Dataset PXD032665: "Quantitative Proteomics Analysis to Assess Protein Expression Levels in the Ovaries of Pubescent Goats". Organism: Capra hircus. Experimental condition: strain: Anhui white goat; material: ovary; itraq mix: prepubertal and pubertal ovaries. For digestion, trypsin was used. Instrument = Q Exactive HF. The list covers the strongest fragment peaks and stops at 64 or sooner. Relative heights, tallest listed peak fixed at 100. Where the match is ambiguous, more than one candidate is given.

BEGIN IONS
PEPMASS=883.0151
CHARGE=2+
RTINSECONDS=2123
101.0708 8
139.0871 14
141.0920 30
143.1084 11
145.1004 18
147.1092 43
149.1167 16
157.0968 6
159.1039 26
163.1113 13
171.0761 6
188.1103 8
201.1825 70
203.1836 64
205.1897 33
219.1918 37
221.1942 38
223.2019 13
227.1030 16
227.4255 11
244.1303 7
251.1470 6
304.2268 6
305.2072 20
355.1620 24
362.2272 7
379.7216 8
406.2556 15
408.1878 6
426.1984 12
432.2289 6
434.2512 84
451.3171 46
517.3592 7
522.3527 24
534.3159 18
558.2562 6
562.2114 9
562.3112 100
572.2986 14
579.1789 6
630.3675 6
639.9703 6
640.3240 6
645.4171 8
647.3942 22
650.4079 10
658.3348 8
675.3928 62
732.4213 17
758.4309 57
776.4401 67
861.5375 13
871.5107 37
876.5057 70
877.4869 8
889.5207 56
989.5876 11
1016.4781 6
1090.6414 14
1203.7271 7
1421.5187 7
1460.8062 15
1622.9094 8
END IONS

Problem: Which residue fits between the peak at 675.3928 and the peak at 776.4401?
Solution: Delta = 101.0473; match: threonine (T) (residue mass 101.0477).

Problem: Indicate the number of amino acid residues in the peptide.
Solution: Its length is 10 residues.

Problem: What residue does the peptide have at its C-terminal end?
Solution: K (lysine).

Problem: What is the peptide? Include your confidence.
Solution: [+304.2054]-EQITLPEQAK[+304.2054]
Certainty: 99%
Alternatives: none in contention

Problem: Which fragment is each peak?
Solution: imm(Q) at 101.0708; int. PE at 227.1030; int. PEQ at 355.1620; a1 at 406.2556; int. PEQA at 426.1984; b1 at 434.2512; y1 at 451.3171; y2 at 522.3527; a2 at 534.3159; b2 at 562.3112; a3 at 647.3942; y3 at 650.4079; b3 at 675.3928; b4-H2O at 758.4309; b4 at 776.4401; b5-H2O at 871.5107; y5 at 876.5057; b5 at 889.5207; y6 at 989.5876; y7 at 1090.6414; y8 at 1203.7271

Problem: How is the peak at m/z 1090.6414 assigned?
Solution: m/z 1090.6414 is labelled y7, which refers to the last 7 residues (TLPEQAK), charge 1+.

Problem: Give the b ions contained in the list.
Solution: b1, b2, b3, b4 and b5.